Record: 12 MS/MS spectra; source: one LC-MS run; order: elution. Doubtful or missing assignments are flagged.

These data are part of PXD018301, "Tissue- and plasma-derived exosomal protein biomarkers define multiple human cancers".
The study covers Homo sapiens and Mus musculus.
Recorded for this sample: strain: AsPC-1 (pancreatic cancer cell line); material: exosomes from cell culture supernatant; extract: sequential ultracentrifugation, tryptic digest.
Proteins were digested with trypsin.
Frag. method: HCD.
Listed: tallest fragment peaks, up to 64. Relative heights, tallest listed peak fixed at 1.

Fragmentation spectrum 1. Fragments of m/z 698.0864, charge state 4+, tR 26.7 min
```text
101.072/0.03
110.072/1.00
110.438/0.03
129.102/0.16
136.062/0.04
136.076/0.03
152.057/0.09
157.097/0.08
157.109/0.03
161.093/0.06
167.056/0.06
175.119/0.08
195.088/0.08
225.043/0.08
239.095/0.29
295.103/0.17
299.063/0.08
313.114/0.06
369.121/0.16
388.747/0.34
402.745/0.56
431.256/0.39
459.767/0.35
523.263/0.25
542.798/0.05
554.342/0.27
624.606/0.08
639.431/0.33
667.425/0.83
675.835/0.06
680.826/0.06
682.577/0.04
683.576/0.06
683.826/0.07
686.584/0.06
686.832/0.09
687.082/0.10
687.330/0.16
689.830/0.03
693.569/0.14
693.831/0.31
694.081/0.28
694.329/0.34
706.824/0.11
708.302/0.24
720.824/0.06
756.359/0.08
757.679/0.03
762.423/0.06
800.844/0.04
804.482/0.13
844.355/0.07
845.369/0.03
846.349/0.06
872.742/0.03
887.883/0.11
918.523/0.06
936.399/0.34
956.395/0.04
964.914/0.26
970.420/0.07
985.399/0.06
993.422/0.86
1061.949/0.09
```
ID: RVLGQLHGGPSSC(cam)S(fo)ATGTNRSDQYGR, very low, 10%; else RVLGQLHGGPSSC(cam)SATGTNRS(fo)DQYGR, very low, 10%; else RVLGQLHGGPSSC(cam)SAT(fo)GTNRSDQYGR, very low, 5%; else RVLGQLHGGPSSC(cam)SATGT(fo)NRSDQYGR, very low, 5%; else something else, medium, 70%
These differ only in where the modification sits.
Explained peaks (first sequence): 101.072 = Q immonium, 110.072 = H immonium, 136.076 = Y immonium, 157.109 = y1-H2O, 175.119 = y1, 195.088 = int HG, 402.745 = b7++, 431.256 = b8++, 459.767 = b9++, 523.263 = y4, 542.798 = b11-H2O++, 554.342 = b5, 624.606 = y17+++, 639.431 = a6, 667.425 = b6, 693.831 = precursor-NH3++++, 694.081 = precursor-NH3++++ 13C, 694.329 = precursor-NH3++++ 13C2, 708.302 = y20+++, 720.824 = y13++, 756.359 = b22+++, 800.844 = y14++, 804.482 = b7, 844.355 = y15++, 887.883 = y16++, 918.523 = b9, 936.399 = y17++, 956.395 = y18-NH3++, 964.914 = y18++, 993.422 = y19++, 1061.949 = y20++

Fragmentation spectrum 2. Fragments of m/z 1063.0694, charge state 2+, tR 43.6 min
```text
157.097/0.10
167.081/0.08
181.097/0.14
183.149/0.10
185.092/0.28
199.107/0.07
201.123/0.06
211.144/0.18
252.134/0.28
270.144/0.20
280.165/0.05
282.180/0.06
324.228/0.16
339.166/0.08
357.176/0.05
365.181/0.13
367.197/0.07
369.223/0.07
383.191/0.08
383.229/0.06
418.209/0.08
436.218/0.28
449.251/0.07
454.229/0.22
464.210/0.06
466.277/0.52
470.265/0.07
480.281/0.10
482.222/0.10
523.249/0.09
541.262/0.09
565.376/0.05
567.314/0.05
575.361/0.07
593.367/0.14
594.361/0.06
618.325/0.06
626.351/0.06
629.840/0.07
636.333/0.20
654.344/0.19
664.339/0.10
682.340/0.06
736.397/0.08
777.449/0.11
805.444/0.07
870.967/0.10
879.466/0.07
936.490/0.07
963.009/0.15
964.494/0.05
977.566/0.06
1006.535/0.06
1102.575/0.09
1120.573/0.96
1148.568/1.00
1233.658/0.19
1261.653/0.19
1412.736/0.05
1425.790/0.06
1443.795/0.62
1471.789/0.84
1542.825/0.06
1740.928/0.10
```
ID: LSPSPTAPILPS(fo)GPSTQPPPR, fairly high, 85%; else something else, very low, 15%
Modifications: formylation on S12
Stretches of unproven order: L1-S2, P3-S4, P5-T6, P8-I9, P11-S12, P14-Q17, P19-R21
Explained peaks: 157.097 = int SP-CO, 167.081 = int SP-H2O, 181.097 = int PT-H2O, 183.149 = int PI-CO, 185.092 = int SP, 199.107 = int PT, 201.123 = b2, 211.144 = int PI, 252.134 = int PTA-H2O, 270.144 = int PTA, 280.165 = b3-H2O, 282.180 = int API, 324.228 = int PIL, 357.176 = int SPTA, 367.197 = b4-H2O, 369.223 = y3, 383.191 = int PSPT, 383.229 = int TAPI, 449.251 = y4-NH3, 454.229 = int PSPTA, 466.277 = y4, 480.281 = int PTAPI, 593.367 = int PTAPIL, 626.351 = a7, 636.333 = b7-H2O, 654.344 = b7, 736.397 = y14++, 870.967 = y17++, 879.466 = y8, 936.490 = y9, 963.009 = y19++, 977.566 = b10, 1148.568 = y11, 1261.653 = y12, 1412.736 = b15-H2O, 1471.789 = y14, 1542.825 = y15, 1740.928 = y17

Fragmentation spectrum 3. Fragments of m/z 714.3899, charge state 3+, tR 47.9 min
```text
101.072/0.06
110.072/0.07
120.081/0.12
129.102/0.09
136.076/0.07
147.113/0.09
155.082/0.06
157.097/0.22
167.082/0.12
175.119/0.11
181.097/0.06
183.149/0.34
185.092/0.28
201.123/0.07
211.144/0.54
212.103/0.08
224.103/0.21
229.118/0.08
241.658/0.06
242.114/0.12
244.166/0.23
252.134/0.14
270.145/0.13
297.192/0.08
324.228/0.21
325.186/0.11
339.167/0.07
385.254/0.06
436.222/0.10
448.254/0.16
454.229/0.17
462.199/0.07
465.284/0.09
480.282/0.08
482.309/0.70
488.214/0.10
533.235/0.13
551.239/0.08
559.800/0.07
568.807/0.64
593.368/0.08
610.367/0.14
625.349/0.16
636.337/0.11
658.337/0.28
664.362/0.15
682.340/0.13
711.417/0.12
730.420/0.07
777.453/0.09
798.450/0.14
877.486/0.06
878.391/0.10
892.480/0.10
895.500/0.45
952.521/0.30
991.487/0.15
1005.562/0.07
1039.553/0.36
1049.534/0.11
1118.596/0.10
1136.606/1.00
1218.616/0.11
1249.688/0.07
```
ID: LS(fo)PSPTAPILPSGPSTQPPLR, very low, 30%; else LSPS(fo)PTAPILPSGPSTQPPLR, very low, 25%; else (fo)-LSPSPTAPILPSGPSTQPPLR, very low, 20%; else LSPSPT(fo)APILPSGPSTQPPLR, very low, 10%; else something else, very low, 15%
These differ only in where the modification sits.
Explained peaks (first sequence): 101.072 = Q immonium, 155.082 = int GP, 157.097 = int PS-CO, 167.082 = int PS-H2O, 175.119 = y1, 183.149 = int PI-CO, 185.092 = int PS, 201.123 = a2, 211.144 = int PI, 224.103 = int PSG-H2O, 229.118 = b2, 241.658 = y4++, 242.114 = int PSG, 252.134 = int PTA-H2O, 270.145 = int PTA, 324.228 = int PIL, 339.167 = int PSGP, 385.254 = y3, 448.254 = y8++, 454.229 = int PSPTA, 465.284 = y4-NH3, 480.282 = int PTAPI, 482.309 = y4, 559.800 = y11-H2O++, 568.807 = y11++, 593.368 = int PTAPIL, 610.367 = y5, 625.349 = y12++, 682.340 = b7, 711.417 = y6, 730.420 = y14++, 798.450 = y7, 877.486 = y8-H2O, 892.480 = b9, 895.500 = y8, 952.521 = y9, 1005.562 = b10, 1039.553 = y10, 1118.596 = y11-H2O, 1136.606 = y11, 1249.688 = y12

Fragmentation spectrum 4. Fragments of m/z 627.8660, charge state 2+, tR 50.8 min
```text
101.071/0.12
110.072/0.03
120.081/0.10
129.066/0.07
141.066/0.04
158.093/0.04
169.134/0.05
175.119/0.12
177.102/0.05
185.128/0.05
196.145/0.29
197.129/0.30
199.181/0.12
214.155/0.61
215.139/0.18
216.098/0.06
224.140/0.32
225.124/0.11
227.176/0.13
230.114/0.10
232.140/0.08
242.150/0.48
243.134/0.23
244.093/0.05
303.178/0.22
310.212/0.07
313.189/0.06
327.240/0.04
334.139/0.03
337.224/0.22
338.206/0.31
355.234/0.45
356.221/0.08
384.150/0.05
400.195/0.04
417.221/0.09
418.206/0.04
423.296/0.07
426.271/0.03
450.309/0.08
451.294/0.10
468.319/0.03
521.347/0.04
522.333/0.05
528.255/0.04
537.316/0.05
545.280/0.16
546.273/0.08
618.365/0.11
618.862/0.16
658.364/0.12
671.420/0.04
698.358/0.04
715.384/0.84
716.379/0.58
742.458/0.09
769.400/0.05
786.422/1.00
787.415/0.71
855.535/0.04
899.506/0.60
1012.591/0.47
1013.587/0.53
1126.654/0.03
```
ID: QLLLAGLQNAGR picked at isotope +1, fairly high, 90%
Modifications: none
Stretches of unproven order: Q1-L2
Explained peaks: 101.071 = a1, 129.066 = int AG, 158.093 = y1-NH3, 175.119 = y1, 185.128 = int LA, 199.181 = int LL-CO, 214.155 = a2, 224.140 = b2-H2O, 225.124 = b2-NH3, 227.176 = int LL, 232.140 = y2, 242.150 = b2, 303.178 = y3, 327.240 = a3, 337.224 = b3-H2O, 338.206 = b3-NH3, 355.234 = b3, 400.195 = y4-NH3, 417.221 = y4, 450.309 = b4-H2O, 451.294 = b4-NH3, 468.319 = b4, 521.347 = b5-H2O, 522.333 = b5-NH3, 528.255 = y5-NH3, 545.280 = y5, 618.365 = precursor-H2O++, 618.862 = precursor-NH3++, 658.364 = y6, 698.358 = y7-NH3, 715.384 = y7, 769.400 = y8-NH3, 786.422 = y8, 899.506 = y9, 1012.591 = y10, 1013.587 = y10 13C

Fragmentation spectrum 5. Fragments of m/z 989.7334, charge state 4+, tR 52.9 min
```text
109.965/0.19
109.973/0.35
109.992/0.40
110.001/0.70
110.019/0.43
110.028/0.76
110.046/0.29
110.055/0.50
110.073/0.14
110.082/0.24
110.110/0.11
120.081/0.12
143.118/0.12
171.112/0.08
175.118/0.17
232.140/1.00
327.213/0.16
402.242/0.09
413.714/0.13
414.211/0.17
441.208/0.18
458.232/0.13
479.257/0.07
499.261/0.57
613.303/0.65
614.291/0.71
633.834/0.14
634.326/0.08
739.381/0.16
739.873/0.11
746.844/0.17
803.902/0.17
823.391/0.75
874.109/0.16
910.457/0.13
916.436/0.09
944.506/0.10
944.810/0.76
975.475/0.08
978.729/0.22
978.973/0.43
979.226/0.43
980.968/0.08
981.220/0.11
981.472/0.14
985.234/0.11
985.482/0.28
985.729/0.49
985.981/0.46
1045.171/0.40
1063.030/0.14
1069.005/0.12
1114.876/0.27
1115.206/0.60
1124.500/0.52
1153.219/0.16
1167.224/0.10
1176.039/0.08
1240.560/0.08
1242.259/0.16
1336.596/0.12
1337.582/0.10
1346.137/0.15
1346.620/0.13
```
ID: AVRGN(deam)DGRPTQLPNEVNSAFPLERPDWDYTTPEGR, fairly high, 95%
Modifications: deamidation on N5
Stretches of unproven order: A1-V2, G4-N5, G7-R8, P9-L12, P13-N14, V16-N17, S18-F20, P21-E23, P25-D26, W27-D28, Y29-T31, P32-E33
Explained peaks: 120.081 = F immonium, 143.118 = a2, 171.112 = b2, 175.118 = y1, 232.140 = y2, 327.213 = b3, 414.211 = b8++, 441.208 = y4-NH3, 458.232 = y4, 499.261 = b5, 614.291 = b6, 633.834 = b12++, 739.381 = b14++, 746.844 = y12++, 803.902 = b15++, 823.391 = y7, 874.109 = b24+++, 910.457 = b17++, 916.436 = y15++, 944.810 = b26+++, 980.968 = b19-NH3++, 981.472 = y16-NH3++, 985.234 = precursor-H2O++++, 985.482 = precursor-NH3++++, 985.729 = precursor-NH3++++ 13C, 985.981 = precursor-NH3++++ 13C2, 1045.171 = b28+++, 1063.030 = b20++, 1069.005 = y18++, 1114.876 = y29+++, 1115.206 = y29+++ 13C, 1124.500 = y9, 1153.219 = y30+++, 1242.259 = b33+++, 1336.596 = y11

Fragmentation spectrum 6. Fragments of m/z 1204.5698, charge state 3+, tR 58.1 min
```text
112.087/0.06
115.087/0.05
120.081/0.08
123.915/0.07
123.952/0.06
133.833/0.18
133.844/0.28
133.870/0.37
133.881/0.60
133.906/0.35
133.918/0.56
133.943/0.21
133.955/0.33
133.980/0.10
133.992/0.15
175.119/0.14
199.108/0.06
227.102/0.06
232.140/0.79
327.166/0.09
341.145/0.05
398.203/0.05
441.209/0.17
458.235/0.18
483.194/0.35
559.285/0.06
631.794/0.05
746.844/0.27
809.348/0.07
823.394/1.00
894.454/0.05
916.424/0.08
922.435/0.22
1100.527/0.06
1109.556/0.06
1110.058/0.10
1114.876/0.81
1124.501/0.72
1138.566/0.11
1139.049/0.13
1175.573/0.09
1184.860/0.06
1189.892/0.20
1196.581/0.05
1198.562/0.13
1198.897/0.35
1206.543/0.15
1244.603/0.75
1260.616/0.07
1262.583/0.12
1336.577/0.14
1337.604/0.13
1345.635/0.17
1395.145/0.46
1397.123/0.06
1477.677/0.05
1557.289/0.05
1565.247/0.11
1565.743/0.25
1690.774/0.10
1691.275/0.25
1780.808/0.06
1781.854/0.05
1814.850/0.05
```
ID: GN(-nh3)DGRPTQLPNEVNSAFPLERPDWDYTTPEGR, very low, 35%; else something else, medium, 65%
Explained peaks: 112.087 = R-NH3 immonium, 120.081 = F immonium, 175.119 = y1, 199.108 = int PT, 227.102 = int PE, 232.140 = y2, 327.166 = int PTQ, 341.145 = b7++, 441.209 = y4-NH3, 458.235 = y4, 483.194 = b5, 559.285 = y5, 631.794 = b12++, 746.844 = y12++, 809.348 = b8, 823.394 = y7, 916.424 = y15++, 922.435 = b9, 1114.876 = y29+++, 1124.501 = y9, 1138.566 = b21++, 1175.573 = y20++, 1198.562 = precursor-H2O+++, 1198.897 = precursor-NH3+++, 1244.603 = b23++, 1262.583 = b12, 1336.577 = y11, 1345.635 = y23++, 1395.145 = b25++, 1565.247 = y27++, 1565.743 = y27++ 13C, 1690.774 = b30++, 1691.275 = b30++ 13C, 1780.808 = b17, 1814.850 = y15-NH3

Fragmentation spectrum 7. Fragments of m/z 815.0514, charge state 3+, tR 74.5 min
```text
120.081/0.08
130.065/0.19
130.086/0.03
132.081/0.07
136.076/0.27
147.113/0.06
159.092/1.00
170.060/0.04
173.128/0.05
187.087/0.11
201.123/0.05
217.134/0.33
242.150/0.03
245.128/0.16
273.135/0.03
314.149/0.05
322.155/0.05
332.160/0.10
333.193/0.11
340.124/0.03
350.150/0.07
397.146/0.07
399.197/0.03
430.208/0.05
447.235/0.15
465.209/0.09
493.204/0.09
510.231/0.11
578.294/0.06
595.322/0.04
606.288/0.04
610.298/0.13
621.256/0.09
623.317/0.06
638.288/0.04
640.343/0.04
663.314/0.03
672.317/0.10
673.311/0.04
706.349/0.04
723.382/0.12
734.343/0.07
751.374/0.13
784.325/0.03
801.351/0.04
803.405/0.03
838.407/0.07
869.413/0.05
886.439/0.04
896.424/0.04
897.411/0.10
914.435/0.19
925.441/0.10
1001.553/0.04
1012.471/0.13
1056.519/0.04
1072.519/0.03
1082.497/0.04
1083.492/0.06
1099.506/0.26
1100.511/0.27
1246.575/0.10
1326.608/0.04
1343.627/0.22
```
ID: LGGNGQ(-nh3)LQYWPFSSSDLYNWK, low, 60%; else LGGN(-nh3)GQLQYWPFSSSDLYNWK, very low, 15%; else something else, very low, 25%
These differ only in where the modification sits.
Explained peaks (first sequence): 120.081 = F immonium, 130.086 = y1-NH3, 136.076 = Y immonium, 147.113 = y1, 159.092 = W immonium, 217.134 = int PF-CO, 242.150 = int LQ, 245.128 = int PF, 314.149 = int PFS-H2O, 322.155 = int YW-CO, 332.160 = int PFS, 333.193 = y2, 340.124 = int GNGQ(-nh3), 350.150 = int YW, 399.197 = b5, 430.208 = y3-NH3, 447.235 = y3, 493.204 = b6-NH3, 510.231 = b6, 595.322 = a7, 606.288 = b7-NH3, 610.298 = y4, 623.317 = b7, 663.314 = y11-H2O++, 672.317 = y11++, 706.349 = y5-NH3, 723.382 = y5, 734.343 = b8-NH3, 751.374 = b8, 838.407 = y6, 886.439 = a9, 896.424 = b9-H2O, 897.411 = b9-NH3, 914.435 = b9, 925.441 = y7, 1012.471 = y8, 1072.519 = a10, 1082.497 = b10-H2O, 1083.492 = b10-NH3, 1099.506 = y9, 1100.511 = b10, 1246.575 = y10, 1343.627 = y11

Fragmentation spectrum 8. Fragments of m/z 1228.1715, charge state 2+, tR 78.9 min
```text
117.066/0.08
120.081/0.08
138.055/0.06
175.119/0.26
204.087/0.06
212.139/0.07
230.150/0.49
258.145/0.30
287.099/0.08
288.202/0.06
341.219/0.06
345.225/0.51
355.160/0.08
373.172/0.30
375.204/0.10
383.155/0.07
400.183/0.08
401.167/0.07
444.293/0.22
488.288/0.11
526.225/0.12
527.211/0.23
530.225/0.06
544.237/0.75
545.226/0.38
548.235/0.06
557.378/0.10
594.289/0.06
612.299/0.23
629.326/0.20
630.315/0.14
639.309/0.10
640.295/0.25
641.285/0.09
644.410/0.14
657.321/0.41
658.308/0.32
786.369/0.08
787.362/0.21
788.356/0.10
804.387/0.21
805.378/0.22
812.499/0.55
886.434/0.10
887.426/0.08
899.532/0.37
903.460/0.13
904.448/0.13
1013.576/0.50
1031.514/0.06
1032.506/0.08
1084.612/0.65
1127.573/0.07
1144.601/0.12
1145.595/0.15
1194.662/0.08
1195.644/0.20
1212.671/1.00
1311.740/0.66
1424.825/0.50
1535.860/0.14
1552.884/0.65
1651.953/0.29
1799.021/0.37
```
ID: none found

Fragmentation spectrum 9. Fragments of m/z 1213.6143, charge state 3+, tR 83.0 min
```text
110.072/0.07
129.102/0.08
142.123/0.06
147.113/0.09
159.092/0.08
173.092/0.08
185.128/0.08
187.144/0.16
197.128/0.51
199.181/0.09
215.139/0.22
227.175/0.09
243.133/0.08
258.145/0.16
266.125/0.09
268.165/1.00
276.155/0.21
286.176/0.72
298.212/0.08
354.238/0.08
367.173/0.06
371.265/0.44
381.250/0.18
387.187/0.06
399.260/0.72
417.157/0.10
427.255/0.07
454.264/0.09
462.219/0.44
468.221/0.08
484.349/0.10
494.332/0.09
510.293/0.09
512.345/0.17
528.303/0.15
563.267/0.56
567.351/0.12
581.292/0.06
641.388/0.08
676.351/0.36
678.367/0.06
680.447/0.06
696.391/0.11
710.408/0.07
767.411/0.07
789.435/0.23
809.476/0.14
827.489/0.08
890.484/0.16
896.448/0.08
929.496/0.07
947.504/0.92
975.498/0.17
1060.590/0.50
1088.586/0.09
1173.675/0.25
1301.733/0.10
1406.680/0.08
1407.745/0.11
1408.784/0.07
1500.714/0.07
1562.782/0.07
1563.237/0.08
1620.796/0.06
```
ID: LTALIESVLT(fo)THQPTWDDC(cam)QQLLGTLLTGEEK, very low, 30%; else LTALIESVLTTHQPT(fo)WDDC(cam)QQLLGTLLTGEEK, very low, 30%; else LTALIESVLTT(fo)HQPTWDDC(cam)QQLLGTLLTGEEK, very low, 30%; else something else, very low, 10%
These differ only in where the modification sits.
Explained peaks (first sequence): 110.072 = H immonium, 129.102 = y1-H2O, 147.113 = y1, 159.092 = W immonium, 173.092 = int TA, 185.128 = int AL, 187.144 = a2, 197.128 = b2-H2O, 199.181 = int LI-CO, 215.139 = b2, 227.175 = int LI, 243.133 = int IE, 258.145 = y2-H2O, 266.125 = int HQ, 268.165 = b3-H2O, 276.155 = y2, 286.176 = b3, 298.212 = int ALI, 367.173 = int THQ, 371.265 = a4, 381.250 = b4-H2O, 387.187 = y3-H2O, 399.260 = b4, 417.157 = int C(cam)QQ, 427.255 = int ALIE, 462.219 = y4, 484.349 = a5, 494.332 = b5-H2O, 512.345 = b5, 563.267 = y5, 641.388 = b6, 676.351 = y6, 710.408 = b7-H2O, 789.435 = y7, 809.476 = b8-H2O, 827.489 = b8, 890.484 = y8, 929.496 = y9-H2O, 947.504 = y9, 1060.590 = y10, 1173.675 = y11, 1301.733 = y12, 1406.680 = y24++, 1620.796 = y28++

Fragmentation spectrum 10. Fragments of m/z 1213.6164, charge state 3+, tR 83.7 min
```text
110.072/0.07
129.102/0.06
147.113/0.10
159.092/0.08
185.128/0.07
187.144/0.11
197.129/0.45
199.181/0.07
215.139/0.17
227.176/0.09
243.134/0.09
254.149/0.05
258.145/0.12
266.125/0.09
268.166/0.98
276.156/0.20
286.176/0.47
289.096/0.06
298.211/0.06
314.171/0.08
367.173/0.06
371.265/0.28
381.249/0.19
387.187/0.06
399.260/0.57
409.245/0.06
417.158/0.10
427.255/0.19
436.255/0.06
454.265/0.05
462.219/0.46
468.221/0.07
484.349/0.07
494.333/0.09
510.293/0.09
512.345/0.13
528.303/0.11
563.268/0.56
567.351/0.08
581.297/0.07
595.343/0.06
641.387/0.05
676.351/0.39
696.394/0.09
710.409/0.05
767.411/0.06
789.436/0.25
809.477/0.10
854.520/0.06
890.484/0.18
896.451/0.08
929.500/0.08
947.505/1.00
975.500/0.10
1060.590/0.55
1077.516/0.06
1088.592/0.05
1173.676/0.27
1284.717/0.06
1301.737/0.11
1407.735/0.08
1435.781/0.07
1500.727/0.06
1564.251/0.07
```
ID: LTALIESVLT(fo)THQPTWDDC(cam)QQLLGTLLTGEEK, low, 40%; else LTALIESVLTT(fo)HQPTWDDC(cam)QQLLGTLLTGEEK, low, 40%; else something else, very low, 20%
These differ only in where the modification sits.
Explained peaks (first sequence): 110.072 = H immonium, 129.102 = y1-H2O, 147.113 = y1, 159.092 = W immonium, 185.128 = int AL, 187.144 = a2, 197.129 = b2-H2O, 199.181 = int LI-CO, 215.139 = b2, 227.176 = int LI, 243.134 = int IE, 258.145 = y2-H2O, 266.125 = int HQ, 268.166 = b3-H2O, 276.156 = y2, 286.176 = b3, 289.096 = int C(cam)Q, 298.211 = int ALI, 367.173 = int THQ, 371.265 = a4, 381.249 = b4-H2O, 387.187 = y3-H2O, 399.260 = b4, 417.158 = int C(cam)QQ, 427.255 = int ALIE, 462.219 = y4, 484.349 = a5, 494.333 = b5-H2O, 512.345 = b5, 563.268 = y5, 641.387 = b6, 676.351 = y6, 710.409 = b7-H2O, 789.436 = y7, 809.477 = b8-H2O, 890.484 = y8, 929.500 = y9-H2O, 947.505 = y9, 1060.590 = y10, 1173.676 = y11, 1284.717 = y12-NH3, 1301.737 = y12, 1435.781 = b13, 1564.251 = y27++

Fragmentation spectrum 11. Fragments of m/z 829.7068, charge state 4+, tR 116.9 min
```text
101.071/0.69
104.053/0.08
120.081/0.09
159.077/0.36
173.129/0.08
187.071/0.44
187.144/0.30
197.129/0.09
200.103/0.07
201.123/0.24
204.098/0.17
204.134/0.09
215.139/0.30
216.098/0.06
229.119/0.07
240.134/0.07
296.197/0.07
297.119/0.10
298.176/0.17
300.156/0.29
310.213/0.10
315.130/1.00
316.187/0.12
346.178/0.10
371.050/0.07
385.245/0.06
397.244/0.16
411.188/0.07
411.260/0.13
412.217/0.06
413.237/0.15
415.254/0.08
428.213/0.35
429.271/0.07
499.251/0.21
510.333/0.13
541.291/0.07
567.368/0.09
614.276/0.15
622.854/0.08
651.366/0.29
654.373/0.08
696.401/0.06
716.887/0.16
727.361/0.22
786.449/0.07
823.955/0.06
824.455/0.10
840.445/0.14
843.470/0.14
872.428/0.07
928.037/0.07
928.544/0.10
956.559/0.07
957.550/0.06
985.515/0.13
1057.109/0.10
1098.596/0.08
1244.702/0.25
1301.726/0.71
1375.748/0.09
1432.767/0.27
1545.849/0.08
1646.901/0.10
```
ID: DAQIADILSTAGTVVTITIMPTFIFEHIIK(cam), low, 40%; else DAQIADILSTAGTVVTITIMPTFIFEH(cam)IIK, very low, 20%; else DAQIADILSTAGTVVTITIMPTFIFE(cam)HIIK, very low, 10%; else something else, very low, 30%
These differ only in where the modification sits.
Explained peaks (first sequence): 101.071 = Q immonium, 104.053 = M immonium, 120.081 = F immonium, 159.077 = a2, 173.129 = int LS-CO, 187.071 = b2, 187.144 = int TI-CO, 197.129 = int TI-H2O, 200.103 = int AQ, 201.123 = int LS, 204.134 = y1, 215.139 = int TI, 229.119 = int DI, 297.119 = b3-H2O, 298.176 = int TIT-H2O, 300.156 = int IAD, 315.130 = b3, 316.187 = int TIT, 346.178 = int TIM, 411.188 = b4-NH3, 413.237 = y6-H2O++, 415.254 = int ILST, 428.213 = b4, 429.271 = int TITI, 499.251 = b5, 614.276 = b6, 651.366 = y10++, 696.401 = y5, 716.887 = y11++, 727.361 = b7, 823.955 = y13++, 824.455 = y13++ 13C, 840.445 = b8, 843.470 = y6, 956.559 = y7, 1301.726 = y10, 1432.767 = y11, 1545.849 = y12, 1646.901 = y13

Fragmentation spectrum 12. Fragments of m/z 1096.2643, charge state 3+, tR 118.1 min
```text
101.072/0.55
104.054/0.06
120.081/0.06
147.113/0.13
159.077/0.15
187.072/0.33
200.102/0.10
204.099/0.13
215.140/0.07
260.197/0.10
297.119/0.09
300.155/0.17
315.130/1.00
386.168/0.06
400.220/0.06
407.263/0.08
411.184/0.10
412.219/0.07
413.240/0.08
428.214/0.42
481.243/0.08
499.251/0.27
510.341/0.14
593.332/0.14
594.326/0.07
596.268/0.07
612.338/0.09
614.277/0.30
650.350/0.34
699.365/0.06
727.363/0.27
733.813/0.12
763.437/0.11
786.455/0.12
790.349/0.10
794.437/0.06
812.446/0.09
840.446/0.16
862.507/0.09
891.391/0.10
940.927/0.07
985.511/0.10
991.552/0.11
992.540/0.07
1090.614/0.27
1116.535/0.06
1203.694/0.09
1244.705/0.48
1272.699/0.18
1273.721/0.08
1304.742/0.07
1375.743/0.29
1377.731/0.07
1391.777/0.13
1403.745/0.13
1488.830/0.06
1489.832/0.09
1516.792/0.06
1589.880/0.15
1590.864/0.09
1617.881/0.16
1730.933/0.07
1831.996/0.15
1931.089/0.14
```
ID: DAQIADILSTAGTVVTIT(fo)IMPTFIFEHIIK, low, 50%; else DAQIADILSTAGTVVT(fo)ITIMPTFIFEHIIK, very low, 35%; else something else, very low, 15%
These differ only in where the modification sits.
Explained peaks (first sequence): 101.072 = Q immonium, 104.054 = M immonium, 120.081 = F immonium, 147.113 = y1, 159.077 = a2, 187.072 = b2, 200.102 = int AQ, 215.140 = int TI, 260.197 = y2, 297.119 = b3-H2O, 300.155 = int IAD, 315.130 = b3, 400.220 = a4, 411.184 = b4-NH3, 413.240 = int IADI, 428.214 = b4, 481.243 = b5-H2O, 499.251 = b5, 510.341 = y4, 596.268 = b6-H2O, 614.277 = b6, 699.365 = a7, 727.363 = b7, 786.455 = y6, 812.446 = a8, 840.446 = b8, 991.552 = y27+++, 1244.705 = y10, 1375.743 = y11, 1488.830 = y12, 1489.832 = y12 13C, 1617.881 = y13, 1831.996 = y15, 1931.089 = y16